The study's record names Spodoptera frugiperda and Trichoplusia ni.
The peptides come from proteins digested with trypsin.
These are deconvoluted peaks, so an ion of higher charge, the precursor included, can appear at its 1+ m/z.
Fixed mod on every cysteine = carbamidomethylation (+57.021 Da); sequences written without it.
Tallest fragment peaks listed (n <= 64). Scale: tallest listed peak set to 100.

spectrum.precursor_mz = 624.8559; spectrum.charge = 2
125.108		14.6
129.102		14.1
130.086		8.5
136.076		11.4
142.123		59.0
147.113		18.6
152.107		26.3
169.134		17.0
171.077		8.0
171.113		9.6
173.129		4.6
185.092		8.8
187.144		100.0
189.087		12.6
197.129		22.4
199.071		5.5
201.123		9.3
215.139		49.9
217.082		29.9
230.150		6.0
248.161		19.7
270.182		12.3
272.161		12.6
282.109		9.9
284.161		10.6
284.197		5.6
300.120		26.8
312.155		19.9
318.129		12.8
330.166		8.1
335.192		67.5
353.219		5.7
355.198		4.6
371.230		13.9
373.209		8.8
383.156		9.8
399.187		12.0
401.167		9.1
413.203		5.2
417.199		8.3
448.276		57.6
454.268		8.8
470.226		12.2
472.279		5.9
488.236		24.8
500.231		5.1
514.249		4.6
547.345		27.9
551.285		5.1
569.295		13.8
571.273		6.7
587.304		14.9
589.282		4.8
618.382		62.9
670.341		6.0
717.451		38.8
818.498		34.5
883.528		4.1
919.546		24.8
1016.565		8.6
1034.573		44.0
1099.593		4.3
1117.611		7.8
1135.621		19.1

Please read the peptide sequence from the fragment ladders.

The precursor, m/z 624.8559 with charge state 2+, has neutral mass 1247.697 Da.

y series, C-terminal end first, starting from the mass of water plus a proton (19.018):
y1 147.113: +128.095 = K
y2 248.161: +101.048 = T
y3 335.192: +87.031 = S
y4 448.276: +113.084 = L/I
y5 547.345: +99.069 = V
y6 618.382: +71.037 = A
y7 717.451: +99.069 = V
y8 818.498: +101.047 = T
y9 919.546: +101.048 = T
y10 1034.573: +115.027 = D
y11 1135.621: +101.048 = T
Difference between MH+ and the last y ion: 113.08 = L/I

b ions read from the N-terminal end; the starting point is a proton (1.007):
b2 215.139: +214.132 = a gap that could be L/I + T
b3 330.166: +115.027 = D

The spectrum is assigned to LTDTTVAVISTK, calculated mass 1247.697 Da. Telling L from I takes more than these masses.

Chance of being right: 99%
Fragment assignments:
129.102 y(1)-H2O
130.086 y(1)-NH3
147.113 y(1)
171.077 int ST-H2O
171.113 int VA
173.129 int TV-CO
187.144 a(2)
189.087 int ST
197.129 b(2)-H2O
199.071 int TD-H2O
201.123 int TV
215.139 b(2)
217.082 int TD
230.150 y(2)-H2O
248.161 y(2)
270.182 int VAV
272.161 int TVA
284.197 int AVI
300.120 int TDT-H2O
312.155 b(3)-H2O
318.129 int TDT
330.166 b(3)
335.192 y(3)
371.230 int TVAV
373.209 int TTVA
413.203 b(4)-H2O
417.199 int DTTV
448.276 y(4)
514.249 b(5)-H2O
547.345 y(5)
618.382 y(6)
717.451 y(7)
818.498 y(8)
919.546 y(9)
1016.565 y(10)-H2O
1034.573 y(10)
1117.611 y(11)-H2O
1135.621 y(11)